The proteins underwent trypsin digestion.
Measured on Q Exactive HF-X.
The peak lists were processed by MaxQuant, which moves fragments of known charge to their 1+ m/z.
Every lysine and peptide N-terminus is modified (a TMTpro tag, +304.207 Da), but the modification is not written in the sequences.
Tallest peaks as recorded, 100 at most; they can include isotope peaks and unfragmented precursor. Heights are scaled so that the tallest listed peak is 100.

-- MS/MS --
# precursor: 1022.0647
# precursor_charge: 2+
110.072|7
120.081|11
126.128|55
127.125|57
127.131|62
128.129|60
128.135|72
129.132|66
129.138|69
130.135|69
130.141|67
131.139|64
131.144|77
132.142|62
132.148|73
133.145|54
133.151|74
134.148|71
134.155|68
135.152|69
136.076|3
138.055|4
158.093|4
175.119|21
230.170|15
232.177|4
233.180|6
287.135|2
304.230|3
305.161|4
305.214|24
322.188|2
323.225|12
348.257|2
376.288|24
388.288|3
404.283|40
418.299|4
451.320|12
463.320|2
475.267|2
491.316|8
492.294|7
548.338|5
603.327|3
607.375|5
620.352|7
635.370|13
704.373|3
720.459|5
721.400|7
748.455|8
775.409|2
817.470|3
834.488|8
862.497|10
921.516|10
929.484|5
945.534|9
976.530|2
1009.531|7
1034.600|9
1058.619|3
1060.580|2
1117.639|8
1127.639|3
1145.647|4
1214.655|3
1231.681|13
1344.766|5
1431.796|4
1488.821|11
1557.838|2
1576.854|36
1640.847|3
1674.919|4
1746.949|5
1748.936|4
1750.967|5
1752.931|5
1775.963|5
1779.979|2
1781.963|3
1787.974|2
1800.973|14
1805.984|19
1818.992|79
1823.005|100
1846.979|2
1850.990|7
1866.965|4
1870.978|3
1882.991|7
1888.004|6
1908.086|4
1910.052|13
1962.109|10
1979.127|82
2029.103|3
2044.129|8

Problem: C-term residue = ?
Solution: The residue is arginine (R).

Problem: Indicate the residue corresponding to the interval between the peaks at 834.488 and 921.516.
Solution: The separation is 87.028, consistent with serine (S) at residue mass 87.032.

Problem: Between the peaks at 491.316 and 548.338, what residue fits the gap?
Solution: The residue mass of glycine (G) is 57.021, which matches the gap of 57.022.

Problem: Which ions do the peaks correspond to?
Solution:
- 131.144: tag reporter
- 133.151: tag reporter
- 132.148: tag reporter
- 128.135: tag reporter
- 134.148: tag reporter
- 130.135: tag reporter
- 135.152: tag reporter
- 129.138: tag reporter
- 134.155: tag reporter
- 130.141: tag reporter
- 129.132: tag reporter
- 131.139: tag reporter
- 132.142: tag reporter
- 127.131: tag reporter
- 128.129: tag reporter
- 127.125: tag reporter
- 126.128: tag reporter
- 133.145: tag reporter
- 404.283: b(1)
- 376.288: a(1)
- 305.214: tag ion
- 175.119: y(1)
- 635.370: b(4)
- 1231.681: y(11)-CH4SO
- 1488.821: y(14)-CH4SO
- 120.081: F immonium
- 921.516: y(8)
- 862.497: b(6)
- 1034.600: y(9)
- 945.534: b(7)-CH4SO
- 748.455: b(5)
- 491.316: b(2)
- 834.488: y(7)
- 1117.639: y(10)-CH4SO
- 620.352: y(5)
- 492.294: y(4)
- 721.400: y(6)
- 1850.990: b(15)-H2O
- 1009.531: b(7)
- 1344.766: y(12)-CH4SO
- 720.459: a(5)
- 607.375: a(4)
- 548.338: b(3)
- 305.161: y(2)-NH3
- 1431.796: y(13)-CH4SO
- 158.093: y(1)-NH3
- 1145.647: b(9)-CH4SO
- 1058.619: b(8)-CH4SO
- 603.327: y(5)-NH3
- 704.373: y(6)-NH3
- 322.188: y(2)
- 287.135: int(TQG)
- 463.320: a(2)
- 475.267: y(4)-NH3

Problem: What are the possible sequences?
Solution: VSGSINM(ox)LSLTQGLFR
Est. probability: 99%

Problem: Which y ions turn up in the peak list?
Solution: y1, y2, y4, y5, y6, y7, y8 and y9.

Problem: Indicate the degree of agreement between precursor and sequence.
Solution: The mass error is -0.3 ppm, as the calculated m/z is 1022.0650.